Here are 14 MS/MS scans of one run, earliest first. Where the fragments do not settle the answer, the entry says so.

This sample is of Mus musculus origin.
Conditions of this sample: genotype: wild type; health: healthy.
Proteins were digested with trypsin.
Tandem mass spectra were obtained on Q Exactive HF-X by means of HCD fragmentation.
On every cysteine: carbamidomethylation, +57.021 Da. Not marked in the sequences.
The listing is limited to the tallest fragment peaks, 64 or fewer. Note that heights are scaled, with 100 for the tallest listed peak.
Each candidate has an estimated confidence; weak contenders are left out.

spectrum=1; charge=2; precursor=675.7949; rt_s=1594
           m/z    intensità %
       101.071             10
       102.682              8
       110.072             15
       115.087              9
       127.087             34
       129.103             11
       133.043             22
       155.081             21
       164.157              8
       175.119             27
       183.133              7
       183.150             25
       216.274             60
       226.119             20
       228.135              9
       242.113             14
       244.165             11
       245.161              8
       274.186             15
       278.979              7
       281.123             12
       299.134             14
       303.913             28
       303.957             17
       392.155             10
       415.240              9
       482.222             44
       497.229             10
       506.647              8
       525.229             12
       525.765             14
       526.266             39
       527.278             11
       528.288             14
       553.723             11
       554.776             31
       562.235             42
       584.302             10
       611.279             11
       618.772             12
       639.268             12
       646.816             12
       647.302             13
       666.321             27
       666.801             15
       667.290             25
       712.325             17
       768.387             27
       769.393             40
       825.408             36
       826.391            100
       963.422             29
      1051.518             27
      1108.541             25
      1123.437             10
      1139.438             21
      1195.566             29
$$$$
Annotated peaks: 175.119 = y1 +R, 611.279 = y5, 712.325 = y6 +T, 963.422 = y8 +HN, 482.222 = y8++, 562.235 = y9++ +C, 618.772 = y10++ +I, 228.135 = b3 +GGI, 525.229 = b5 +CH, 639.268 = b6 +N, 553.723 = y9-NH3++, 497.229 = a5, 666.801 = precursor-H2O++, 667.290 = precursor-NH3++, 110.072 = imm(H), 133.043 = imm(C(cam))
Likeliest peptide: GGICHNTEGSYR (0.99)

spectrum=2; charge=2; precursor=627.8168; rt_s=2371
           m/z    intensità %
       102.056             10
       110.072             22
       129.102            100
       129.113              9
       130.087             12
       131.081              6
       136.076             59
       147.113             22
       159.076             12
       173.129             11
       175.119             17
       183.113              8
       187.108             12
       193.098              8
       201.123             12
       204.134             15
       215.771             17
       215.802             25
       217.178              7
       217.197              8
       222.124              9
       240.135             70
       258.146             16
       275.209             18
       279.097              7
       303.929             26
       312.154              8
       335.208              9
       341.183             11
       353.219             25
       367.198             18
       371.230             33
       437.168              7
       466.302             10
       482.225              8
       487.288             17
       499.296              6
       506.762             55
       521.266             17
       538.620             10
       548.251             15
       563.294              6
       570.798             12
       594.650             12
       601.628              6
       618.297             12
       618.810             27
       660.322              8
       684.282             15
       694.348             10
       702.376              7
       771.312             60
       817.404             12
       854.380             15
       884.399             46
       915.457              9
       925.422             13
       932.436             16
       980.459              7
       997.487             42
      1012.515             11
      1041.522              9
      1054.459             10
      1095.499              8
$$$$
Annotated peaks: 147.113 = y1 +K, 204.134 = y2 +G, 367.198 = y3 +Y, 482.225 = y4 +D, 684.282 = y6 +SD, 771.312 = y7 +S, 884.399 = y8 +L, 997.487 = y9 +I, 563.294 = y10++ +K, 258.146 = b2 +EK, 371.230 = b3 +I, 129.102 = y1-H2O, 130.087 = y1-NH3, 187.108 = y2-NH3, 980.459 = y9-NH3, 240.135 = b2-H2O, 353.219 = b3-H2O, 466.302 = b4-H2O, 102.056 = a1, 618.810 = precursor-H2O++, 173.129 = internal-LS-CO, 183.113 = internal-LS-H2O, 201.123 = internal-LS, 279.097 = internal-DY, 136.076 = imm(Y)
Likeliest peptide: EKILSSDDYGK (0.99)

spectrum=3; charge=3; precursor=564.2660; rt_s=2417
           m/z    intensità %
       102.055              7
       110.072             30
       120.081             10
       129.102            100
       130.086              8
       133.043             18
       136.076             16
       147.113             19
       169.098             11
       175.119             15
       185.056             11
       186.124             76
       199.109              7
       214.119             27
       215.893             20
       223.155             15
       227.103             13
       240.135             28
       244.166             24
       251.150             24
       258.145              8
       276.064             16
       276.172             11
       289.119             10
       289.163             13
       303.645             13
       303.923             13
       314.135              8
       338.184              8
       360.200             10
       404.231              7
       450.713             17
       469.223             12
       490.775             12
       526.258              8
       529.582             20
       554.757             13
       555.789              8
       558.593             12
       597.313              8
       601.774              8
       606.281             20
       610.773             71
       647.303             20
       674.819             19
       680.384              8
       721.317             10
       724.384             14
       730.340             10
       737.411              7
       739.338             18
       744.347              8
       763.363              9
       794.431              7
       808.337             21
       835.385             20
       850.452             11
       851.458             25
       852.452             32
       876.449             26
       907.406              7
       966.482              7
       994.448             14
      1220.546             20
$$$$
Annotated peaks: 175.119 = y1 +R, 338.184 = y2 +Y, 469.223 = y3 +M, 606.281 = y4 +H, 303.645 = y4++, 721.317 = y5 +D, 808.337 = y6 +S, 907.406 = y7 +V, 994.448 = y8 +S, 1220.546 = y10 +PE, 610.773 = y10++, 674.819 = y11++ +K, 739.338 = y12++ +E, 214.119 = b2 +NV, 601.774 = y10-H2O++, 730.340 = y12-H2O++, 186.124 = a2, 558.593 = precursor-NH3+++, 314.135 = internal-PES, 102.055 = imm(E), 110.072 = imm(H), 136.076 = imm(Y)
Likeliest peptide: NVEKPESVSDHMYR (0.99)

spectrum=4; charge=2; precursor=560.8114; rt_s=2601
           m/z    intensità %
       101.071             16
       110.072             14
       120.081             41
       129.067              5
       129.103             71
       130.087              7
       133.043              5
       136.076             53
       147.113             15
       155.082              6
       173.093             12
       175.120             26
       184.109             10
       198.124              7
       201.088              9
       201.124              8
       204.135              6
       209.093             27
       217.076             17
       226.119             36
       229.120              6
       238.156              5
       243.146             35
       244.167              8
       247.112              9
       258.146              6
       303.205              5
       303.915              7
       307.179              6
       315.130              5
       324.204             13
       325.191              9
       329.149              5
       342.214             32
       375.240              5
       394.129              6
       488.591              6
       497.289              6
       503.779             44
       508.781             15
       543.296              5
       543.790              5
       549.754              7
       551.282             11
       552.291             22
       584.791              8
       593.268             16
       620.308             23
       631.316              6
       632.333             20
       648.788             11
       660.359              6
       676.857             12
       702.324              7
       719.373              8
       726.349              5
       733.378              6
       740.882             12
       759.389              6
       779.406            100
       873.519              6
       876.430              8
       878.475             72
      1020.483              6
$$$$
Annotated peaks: 175.120 = y1 +R, 375.240 = y3 +SL, 632.333 = y5 +QE, 779.406 = y6 +F, 878.475 = y7 +V, 503.779 = y8++ +K, 243.146 = b2 +NK, 342.214 = b3 +V, 226.119 = b2-NH3, 324.204 = b3-H2O, 325.191 = b3-NH3, 552.291 = precursor-NH3++, 201.124 = internal-SL, 101.071 = imm(Q), 120.081 = imm(F)
Likeliest peptide: NKVFQESLR (0.99)

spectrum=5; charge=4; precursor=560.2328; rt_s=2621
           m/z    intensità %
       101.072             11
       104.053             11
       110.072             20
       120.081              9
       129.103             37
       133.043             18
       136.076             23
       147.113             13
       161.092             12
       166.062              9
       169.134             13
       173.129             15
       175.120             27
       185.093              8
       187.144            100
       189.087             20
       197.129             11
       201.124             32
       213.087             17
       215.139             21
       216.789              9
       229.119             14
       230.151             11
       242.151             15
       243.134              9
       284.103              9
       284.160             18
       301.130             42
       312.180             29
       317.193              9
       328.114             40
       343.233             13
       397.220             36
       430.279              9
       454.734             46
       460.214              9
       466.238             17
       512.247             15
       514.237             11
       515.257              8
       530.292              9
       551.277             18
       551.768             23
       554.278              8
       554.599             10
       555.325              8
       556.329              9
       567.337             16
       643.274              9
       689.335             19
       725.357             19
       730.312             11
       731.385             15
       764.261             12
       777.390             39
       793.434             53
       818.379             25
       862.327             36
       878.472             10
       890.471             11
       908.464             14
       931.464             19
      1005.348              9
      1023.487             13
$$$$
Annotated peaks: 175.120 = y1 +R, 312.180 = y2 +H, 514.237 = y4 +SD, 643.274 = y5 +E, 730.312 = y6 +S, 764.261 = y13++, 862.327 = y15++ +PV, 215.139 = b2 +TL, 515.257 = b4 +YH, 197.129 = b2-H2O, 187.144 = a2, 284.160 = internal-PVS, 104.053 = imm(M), 110.072 = imm(H), 133.043 = imm(C(cam)), 136.076 = imm(Y)
Likeliest peptide: TLYHPVSGSCMDCSESDHR (0.90)

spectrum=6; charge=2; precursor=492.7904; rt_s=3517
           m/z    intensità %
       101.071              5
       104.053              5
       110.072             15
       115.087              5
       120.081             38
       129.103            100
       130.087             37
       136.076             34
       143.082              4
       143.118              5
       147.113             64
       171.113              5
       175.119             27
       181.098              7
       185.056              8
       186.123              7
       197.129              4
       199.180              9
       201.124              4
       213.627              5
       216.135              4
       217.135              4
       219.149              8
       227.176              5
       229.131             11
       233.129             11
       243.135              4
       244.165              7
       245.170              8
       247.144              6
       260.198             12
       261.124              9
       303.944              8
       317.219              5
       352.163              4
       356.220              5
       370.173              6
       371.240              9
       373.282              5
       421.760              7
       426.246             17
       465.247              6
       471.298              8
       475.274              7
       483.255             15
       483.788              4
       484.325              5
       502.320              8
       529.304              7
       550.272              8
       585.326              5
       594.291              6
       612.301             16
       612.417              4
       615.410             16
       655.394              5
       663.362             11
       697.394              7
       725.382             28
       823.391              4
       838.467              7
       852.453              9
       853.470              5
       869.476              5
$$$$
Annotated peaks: 147.113 = y1 +K, 260.198 = y2 +L, 373.282 = y3 +L, 612.301 = b5, 725.382 = b6 +L, 838.467 = b7 +L, 129.103 = y1-H2O, 130.087 = y1-NH3, 594.291 = b5-H2O, 697.394 = a6, 483.788 = precursor-H2O++, 101.071 = imm(Q)
Likeliest peptide: KPEEQLLK (0.80)

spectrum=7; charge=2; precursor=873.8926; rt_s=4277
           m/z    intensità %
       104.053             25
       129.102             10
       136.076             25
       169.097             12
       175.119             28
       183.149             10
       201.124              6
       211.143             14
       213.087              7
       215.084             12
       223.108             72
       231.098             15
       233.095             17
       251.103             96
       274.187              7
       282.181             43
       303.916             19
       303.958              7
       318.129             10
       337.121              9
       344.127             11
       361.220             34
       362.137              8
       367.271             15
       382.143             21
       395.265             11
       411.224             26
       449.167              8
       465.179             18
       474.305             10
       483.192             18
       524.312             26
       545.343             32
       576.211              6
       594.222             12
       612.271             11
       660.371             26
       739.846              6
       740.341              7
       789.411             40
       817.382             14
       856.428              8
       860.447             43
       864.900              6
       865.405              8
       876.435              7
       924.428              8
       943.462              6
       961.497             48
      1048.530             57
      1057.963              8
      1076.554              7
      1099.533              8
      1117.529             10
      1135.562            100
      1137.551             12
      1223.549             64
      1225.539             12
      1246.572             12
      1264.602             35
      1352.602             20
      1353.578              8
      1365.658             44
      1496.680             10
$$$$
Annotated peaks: 175.119 = y1 +R, 274.187 = y2 +V, 361.220 = y3 +S, 474.305 = y4 +L, 545.343 = y5 +A, 660.371 = y6 +D, 789.411 = y7 +E, 860.447 = y8 +A, 961.497 = y9 +T, 1048.530 = y10 +S, 1135.562 = y11 +S, 1264.602 = y12 +E, 1365.658 = y13 +T, 1496.680 = y14 +M, 251.103 = b2 +SY, 382.143 = b3 +M, 483.192 = b4 +T, 739.846 = y14-H2O++, 740.341 = y14-NH3++, 233.095 = b2-H2O, 465.179 = b4-H2O, 594.222 = b5-H2O, 223.108 = a2, 864.900 = precursor-H2O++, 201.124 = internal-LS, 213.087 = internal-TE-H2O, 231.098 = internal-TE, 318.129 = internal-TES, 344.127 = internal-MTE-H2O, 362.137 = internal-MTE, 104.053 = imm(M), 136.076 = imm(Y), 865.405 = precursor-H2O++ M+1
Likeliest peptide: SYMTESSTAEDALSVR (0.90)
Probably mixed in: LPAIEPSDQGQYLCR [z=2] - 211.143 = b2, 282.181 = b3, 395.265 = b4, 524.312 = b5, 1223.549 = y10, 1352.602 = y11

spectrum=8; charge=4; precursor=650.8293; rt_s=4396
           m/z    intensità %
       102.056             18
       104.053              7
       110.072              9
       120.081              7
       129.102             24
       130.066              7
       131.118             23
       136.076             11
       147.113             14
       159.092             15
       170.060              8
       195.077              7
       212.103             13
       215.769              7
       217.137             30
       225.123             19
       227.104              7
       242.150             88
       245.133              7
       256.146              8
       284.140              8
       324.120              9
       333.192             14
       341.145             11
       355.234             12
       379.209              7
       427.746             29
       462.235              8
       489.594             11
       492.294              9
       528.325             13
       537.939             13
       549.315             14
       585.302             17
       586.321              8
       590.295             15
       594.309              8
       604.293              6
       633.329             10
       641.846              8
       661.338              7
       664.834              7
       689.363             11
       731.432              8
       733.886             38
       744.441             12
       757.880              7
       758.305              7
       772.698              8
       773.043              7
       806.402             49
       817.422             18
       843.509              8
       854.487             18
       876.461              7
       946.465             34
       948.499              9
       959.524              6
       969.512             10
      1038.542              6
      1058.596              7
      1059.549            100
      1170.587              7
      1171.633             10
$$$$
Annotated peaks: 147.113 = y1 +K, 744.441 = y7, 843.509 = y8 +V, 641.846 = y11++ +EYF, 733.886 = y13++ +PS, 489.594 = y13+++, 379.209 = b3 +HIQ, 492.294 = b4 +I, 549.315 = b5 +G, 876.461 = b8 +PTE, 129.102 = y1-H2O, 633.329 = y11-NH3++, 102.056 = imm(E), 110.072 = imm(H), 120.081 = imm(F), 136.076 = imm(Y)
Likeliest peptide: HIQIGPTEEEPSEYFVTGRPVSK (0.90)

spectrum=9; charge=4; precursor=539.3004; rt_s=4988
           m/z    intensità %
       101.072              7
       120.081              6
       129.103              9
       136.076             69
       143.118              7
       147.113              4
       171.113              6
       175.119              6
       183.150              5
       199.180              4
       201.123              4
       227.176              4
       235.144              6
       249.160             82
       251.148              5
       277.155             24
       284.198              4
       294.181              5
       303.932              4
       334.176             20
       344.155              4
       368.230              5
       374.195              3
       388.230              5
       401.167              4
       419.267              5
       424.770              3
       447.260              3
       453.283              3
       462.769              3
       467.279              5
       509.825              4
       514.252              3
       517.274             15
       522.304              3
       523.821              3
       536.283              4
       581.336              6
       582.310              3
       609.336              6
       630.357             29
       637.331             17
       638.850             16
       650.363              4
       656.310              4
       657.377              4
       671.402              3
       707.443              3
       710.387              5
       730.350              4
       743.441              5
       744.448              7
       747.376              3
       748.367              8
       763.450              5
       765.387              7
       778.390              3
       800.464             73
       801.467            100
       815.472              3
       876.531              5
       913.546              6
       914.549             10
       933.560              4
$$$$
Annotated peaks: 147.113 = y1 +K, 294.181 = y2 +F, 536.283 = y4 +NQ, 637.331 = y5 +T, 765.387 = y6 +Q, 251.148 = b2 +LH, 650.363 = b6, 763.450 = b7 +L, 876.531 = b8 +L, 933.560 = b9 +G, 467.279 = b9++, 523.821 = b10++ +I, 581.336 = b11++ +D, 638.850 = b12++ +D, 129.103 = y1-H2O, 277.155 = y2-NH3, 747.376 = y6-H2O, 748.367 = y6-NH3, 374.195 = y6-H2O++, 101.072 = imm(Q), 120.081 = imm(F)
Likeliest peptide: LHDKGVLLGIDDLQTNQFK (0.90)
Probably mixed in: YLGLLENVR [z=2] - 175.119 = y1, 334.176 = b3, 388.230 = y3, 447.260 = b4, 517.274 = y4, 630.357 = y5, 743.441 = y6, 800.464 = y7, 913.546 = y8

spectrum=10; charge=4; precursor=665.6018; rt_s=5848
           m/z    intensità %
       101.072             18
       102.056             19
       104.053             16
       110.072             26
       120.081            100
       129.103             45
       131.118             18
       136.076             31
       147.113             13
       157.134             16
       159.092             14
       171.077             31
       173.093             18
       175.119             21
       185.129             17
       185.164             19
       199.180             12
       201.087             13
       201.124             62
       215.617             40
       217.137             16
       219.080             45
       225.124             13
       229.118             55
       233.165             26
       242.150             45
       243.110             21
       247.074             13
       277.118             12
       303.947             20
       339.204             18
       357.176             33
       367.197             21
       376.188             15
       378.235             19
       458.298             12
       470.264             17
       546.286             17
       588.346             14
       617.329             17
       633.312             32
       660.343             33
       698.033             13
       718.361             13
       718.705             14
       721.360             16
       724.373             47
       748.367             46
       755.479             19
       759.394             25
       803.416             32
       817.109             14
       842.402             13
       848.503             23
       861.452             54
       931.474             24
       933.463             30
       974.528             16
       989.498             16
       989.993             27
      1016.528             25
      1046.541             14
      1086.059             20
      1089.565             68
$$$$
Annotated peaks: 175.119 = y1 +R, 759.394 = y6, 1016.528 = y9 +TGV, 1086.059 = y19++, 724.373 = y19+++, 229.118 = b2 +VE, 376.188 = b3 +F, 201.124 = a2, 357.176 = internal-DLQ, 470.264 = internal-IDLQ, 101.072 = imm(Q), 102.056 = imm(E), 110.072 = imm(H), 120.081 = imm(F), 159.092 = imm(W)
Likeliest peptide: VEFLPVNWHSPLHSTGVDIDLQR (0.90)

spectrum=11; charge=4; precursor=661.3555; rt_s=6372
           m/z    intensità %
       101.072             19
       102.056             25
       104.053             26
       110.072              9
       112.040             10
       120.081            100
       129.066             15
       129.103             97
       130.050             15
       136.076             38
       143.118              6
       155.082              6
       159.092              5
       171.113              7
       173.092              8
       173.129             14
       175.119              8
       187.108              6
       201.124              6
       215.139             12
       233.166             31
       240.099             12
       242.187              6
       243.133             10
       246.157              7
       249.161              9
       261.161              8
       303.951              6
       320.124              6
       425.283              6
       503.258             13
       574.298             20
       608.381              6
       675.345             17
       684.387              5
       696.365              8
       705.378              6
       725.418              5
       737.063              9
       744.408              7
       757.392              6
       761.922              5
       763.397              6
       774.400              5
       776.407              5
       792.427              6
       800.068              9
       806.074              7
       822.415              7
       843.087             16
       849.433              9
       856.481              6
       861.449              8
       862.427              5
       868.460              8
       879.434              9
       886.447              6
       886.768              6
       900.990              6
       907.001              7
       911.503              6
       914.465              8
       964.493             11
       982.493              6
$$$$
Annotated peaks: 175.119 = y1 +R, 246.157 = y2 +A, 503.258 = y4 +QE, 574.298 = y5 +A, 675.345 = y6 +T, 822.415 = y7 +F, 879.434 = y8 +G, 243.133 = b2 +EL, 705.378 = b12++, 761.922 = b13++ +L, 696.365 = b12-H2O++, 102.056 = a1, 215.139 = a2, 101.072 = imm(Q), 110.072 = imm(H), 120.081 = imm(F), 136.076 = imm(Y)
Likeliest peptide: ELYIDPSKVHNLLQLGFTAQEAR (0.90)

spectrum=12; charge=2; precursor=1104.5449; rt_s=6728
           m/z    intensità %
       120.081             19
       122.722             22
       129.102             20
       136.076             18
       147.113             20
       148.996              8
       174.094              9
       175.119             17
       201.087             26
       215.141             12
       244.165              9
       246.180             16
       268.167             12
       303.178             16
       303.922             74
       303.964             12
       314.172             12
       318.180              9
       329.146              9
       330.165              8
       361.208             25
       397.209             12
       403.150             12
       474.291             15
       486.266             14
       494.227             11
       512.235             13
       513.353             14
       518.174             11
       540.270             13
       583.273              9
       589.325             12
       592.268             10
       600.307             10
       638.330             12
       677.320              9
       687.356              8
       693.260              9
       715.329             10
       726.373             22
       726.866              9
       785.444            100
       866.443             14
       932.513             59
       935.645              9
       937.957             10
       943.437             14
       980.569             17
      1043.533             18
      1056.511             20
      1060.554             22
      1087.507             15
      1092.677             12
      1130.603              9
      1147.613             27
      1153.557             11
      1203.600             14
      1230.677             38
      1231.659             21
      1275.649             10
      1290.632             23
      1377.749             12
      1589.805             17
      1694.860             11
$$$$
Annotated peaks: 147.113 = y1 +K, 246.180 = y2 +V, 361.208 = y3 +D, 474.291 = y4 +L, 589.325 = y5 +D, 785.444 = y7 +PV, 932.513 = y8 +F, 1060.554 = y9 +Q, 1230.677 = y11 +GL, 1377.749 = y12 +F, 201.087 = b2 +EA, 314.172 = b3 +L, 129.102 = y1-H2O, 1043.533 = y9-NH3, 1589.805 = y14-H2O, 397.209 = b4-H2O, 512.235 = b5-H2O, 583.273 = b6-H2O, 215.141 = internal-LT, 330.165 = internal-LTD, 403.150 = internal-TDAD, 540.270 = internal-PVDLD, 120.081 = imm(F)
Likeliest peptide: EALTDADDFGLQFPVDLDVK (0.99)
Probably mixed in: GGDSGFVADLSFLDLDNPAGNK [z=2] - 318.180 = y3, 486.266 = y5, 600.307 = y6, 1203.600 = y11, 1290.632 = y12

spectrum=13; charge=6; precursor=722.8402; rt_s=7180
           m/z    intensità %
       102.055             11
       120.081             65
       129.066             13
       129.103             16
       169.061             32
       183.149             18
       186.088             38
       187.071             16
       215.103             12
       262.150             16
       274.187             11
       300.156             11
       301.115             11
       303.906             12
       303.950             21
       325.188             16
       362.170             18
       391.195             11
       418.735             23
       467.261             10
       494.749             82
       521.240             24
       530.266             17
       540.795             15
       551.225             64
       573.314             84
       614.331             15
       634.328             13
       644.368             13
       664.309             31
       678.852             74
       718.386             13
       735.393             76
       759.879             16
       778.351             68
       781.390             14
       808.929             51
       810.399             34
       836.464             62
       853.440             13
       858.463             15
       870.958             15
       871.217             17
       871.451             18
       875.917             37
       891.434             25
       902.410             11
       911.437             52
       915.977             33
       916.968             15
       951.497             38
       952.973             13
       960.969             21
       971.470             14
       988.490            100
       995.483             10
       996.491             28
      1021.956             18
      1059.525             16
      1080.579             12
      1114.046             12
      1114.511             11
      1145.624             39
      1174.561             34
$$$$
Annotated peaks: 274.187 = y2 +VR, 759.879 = y12++, 810.399 = y13++ +T, 875.917 = y14++ +M, 911.437 = y15++ +A, 960.969 = y16++ +V, 996.491 = y17++ +A, 988.490 = y25+++, 186.088 = b2 +GQ, 301.115 = b3 +D, 169.061 = b2-NH3, 102.055 = imm(E)
Likeliest peptide: GQDMETEAHQNKLEEMINELAVAMTAVKHEQEYMEVR (0.90)
Probably mixed in: KIHESAGLPFFEIFVDAPLNICESR [z=4] - 262.150 = y2, 391.195 = y3, 551.225 = y4, 664.309 = y5, 778.351 = y6, 836.464 = b8, 891.434 = y7, 1059.525 = y9, 1174.561 = y10

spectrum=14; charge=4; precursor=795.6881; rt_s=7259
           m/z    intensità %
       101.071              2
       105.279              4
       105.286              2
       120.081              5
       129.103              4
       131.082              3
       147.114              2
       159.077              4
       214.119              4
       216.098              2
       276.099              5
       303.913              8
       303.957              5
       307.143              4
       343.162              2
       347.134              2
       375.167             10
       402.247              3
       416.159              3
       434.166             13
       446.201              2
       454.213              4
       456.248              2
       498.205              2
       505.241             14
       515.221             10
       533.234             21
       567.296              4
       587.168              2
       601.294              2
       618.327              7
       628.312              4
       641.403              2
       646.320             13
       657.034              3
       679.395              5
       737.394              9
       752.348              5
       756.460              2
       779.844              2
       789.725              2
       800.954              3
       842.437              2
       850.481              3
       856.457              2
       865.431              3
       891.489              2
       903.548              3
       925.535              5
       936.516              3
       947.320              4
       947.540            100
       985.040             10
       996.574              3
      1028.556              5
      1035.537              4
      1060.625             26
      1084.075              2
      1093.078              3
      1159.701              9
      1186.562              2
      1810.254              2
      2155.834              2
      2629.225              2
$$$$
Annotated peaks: 147.114 = y1 +K, 752.348 = y6, 865.431 = y7 +L, 1035.537 = y9 +GI, 800.954 = y14++, 936.516 = y17++ +AAE, 985.040 = y18++ +P, 657.034 = y18+++, 1028.556 = y19++ +S, 214.119 = b2 +VN, 343.162 = b3 +E, 456.248 = b4 +I, 925.535 = b8, 996.574 = b9 +A, 129.103 = y1-H2O, 1084.075 = y20-NH3++, 101.071 = imm(Q), 120.081 = imm(F)
Likeliest peptide: VNEIKDILAQSPAAEPLKNIGILFEEAEK (0.90)